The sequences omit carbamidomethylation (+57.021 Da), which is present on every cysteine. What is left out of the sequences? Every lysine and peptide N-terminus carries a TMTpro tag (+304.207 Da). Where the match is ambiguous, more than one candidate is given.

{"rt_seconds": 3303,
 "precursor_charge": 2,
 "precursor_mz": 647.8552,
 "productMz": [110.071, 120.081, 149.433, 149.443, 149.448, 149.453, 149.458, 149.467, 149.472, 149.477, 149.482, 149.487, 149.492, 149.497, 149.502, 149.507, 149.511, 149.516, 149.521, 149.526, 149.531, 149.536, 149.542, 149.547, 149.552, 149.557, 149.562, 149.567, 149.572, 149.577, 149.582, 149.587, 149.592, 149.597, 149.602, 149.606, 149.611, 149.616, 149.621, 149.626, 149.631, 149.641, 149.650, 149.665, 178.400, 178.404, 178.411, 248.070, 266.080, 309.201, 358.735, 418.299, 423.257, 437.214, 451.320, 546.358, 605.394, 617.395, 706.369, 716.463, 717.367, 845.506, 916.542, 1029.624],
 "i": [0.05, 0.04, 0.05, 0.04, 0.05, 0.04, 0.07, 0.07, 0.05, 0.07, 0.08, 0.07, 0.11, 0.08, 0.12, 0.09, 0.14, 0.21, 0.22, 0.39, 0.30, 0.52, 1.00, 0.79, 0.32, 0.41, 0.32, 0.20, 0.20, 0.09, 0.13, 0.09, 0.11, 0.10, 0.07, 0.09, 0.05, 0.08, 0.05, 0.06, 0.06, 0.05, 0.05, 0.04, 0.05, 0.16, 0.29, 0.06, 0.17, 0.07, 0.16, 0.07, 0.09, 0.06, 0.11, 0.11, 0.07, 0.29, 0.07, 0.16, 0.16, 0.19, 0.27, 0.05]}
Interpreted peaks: y2 +CS = 266.080, b1 +L = 418.299, b2 +Q = 546.358, b3 +A = 617.395, b4 +V = 716.463, b5 +E = 845.506, b6 +A = 916.542, b7 +L = 1029.624, y2-H2O = 248.070
Hits: {"LQAVEALCS": 0.90}
Mods: only the fixed ones
Bond coverage: 7 of 8
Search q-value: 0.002
Protein: CAP-Gly domain-containing linker protein 2 (CLIP2, Q9UDT6)
Position in protein: 794-802
Species: Homo sapiens
Precursor neutral mass: 1293.696 Da
Order taken from the database: C8-S9

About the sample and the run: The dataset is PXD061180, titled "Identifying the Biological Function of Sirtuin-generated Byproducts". Organism of origin: Homo sapiens. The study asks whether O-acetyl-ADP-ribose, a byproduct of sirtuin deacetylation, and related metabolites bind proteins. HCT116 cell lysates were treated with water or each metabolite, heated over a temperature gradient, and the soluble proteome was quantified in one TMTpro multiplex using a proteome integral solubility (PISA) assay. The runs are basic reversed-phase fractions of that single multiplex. Sample conditions: strain: HCT116; material: cell lysate; extract: soluble fraction after 48-58 °C heat gradient; multiplexed treatments: water control, O-acetyl-ADP-ribose, ADP-ribose, nicotinamide, NAD, AMP (1 mM each). Digestion of the proteins employed trypsin. Acquisition details: instrument Orbitrap Fusion Lumos, fragmentation HCD.